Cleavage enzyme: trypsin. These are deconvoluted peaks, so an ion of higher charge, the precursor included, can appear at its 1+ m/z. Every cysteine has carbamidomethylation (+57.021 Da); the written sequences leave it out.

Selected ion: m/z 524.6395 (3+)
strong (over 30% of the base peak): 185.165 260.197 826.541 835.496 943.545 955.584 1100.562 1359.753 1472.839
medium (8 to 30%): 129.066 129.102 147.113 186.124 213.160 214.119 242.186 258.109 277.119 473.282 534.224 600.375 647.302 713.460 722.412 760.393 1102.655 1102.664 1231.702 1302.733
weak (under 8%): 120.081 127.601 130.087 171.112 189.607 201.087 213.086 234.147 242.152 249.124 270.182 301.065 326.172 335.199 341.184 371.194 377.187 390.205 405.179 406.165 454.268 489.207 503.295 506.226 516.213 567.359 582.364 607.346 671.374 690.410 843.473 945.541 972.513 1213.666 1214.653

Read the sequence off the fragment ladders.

The precursor ion (m/z 524.6395, charge 3+) has a neutral mass of 1570.897 Da.

Stepping through the y ions from the C-terminus, beginning from water plus a proton (19.018):
y1 147.113: +128.095 = K
y2 260.197: +113.084 = L/I
y 600.375: +340.178 = an unassigned stretch
y 713.460: +113.085 = L/I
y 826.541: +113.081 = L/I
y 955.584: +129.043 = E
y 1102.655: +147.071 = F
y 1231.702: +129.047 = E
y 1302.733: +71.031 = A
y 1359.753: +57.020 = G
y 1472.839: +113.086 = L/I
Final y -> MH+: 99.06 = V

b series from the N-terminal end, starting value H+ (1.007):
b2 213.160: +212.153 = tentatively L/I + V, order unknown
b3 270.182: +57.022 = G

Sequence with mass gaps: VLGAEFELL[340.178 Da]LK. L stands for leucine or isoleucine, which have the same mass.

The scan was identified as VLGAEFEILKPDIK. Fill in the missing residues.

340.178 Da is KPD, whose residues add up to 340.175.
The whole peptide comes to 1570.897 Da, against 1570.897 measured.

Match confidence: secure, 99%
Explained peaks: y12 (1359.753), a2 (185.165), y2 (260.197), y7 (826.541), y8 (955.584), y13 (1472.839), y9 (1102.655), y6 (713.460), int. GAE (258.109), y5 (600.375), b2 (213.160), y10 (1231.702), y1 (147.113), y11 (1302.733), a3 (242.186), int. EF (277.119), int. GA (129.066), y1-H2O (129.102), int. FEI (390.205), y4-H2O (454.268), b3 (270.182), int. LGAE (371.194), imm. F (120.081), int. PDI (326.172), int. GAEF (405.179), int. EF-CO (249.124), y5-H2O (582.364), y1-NH3 (130.087), int. KPD (341.184), int. LG (171.112), int. LGA (242.152), y10-H2O(2+) (607.346), int. PD (213.086), y12-H2O(2+) (671.374), int. AE (201.087)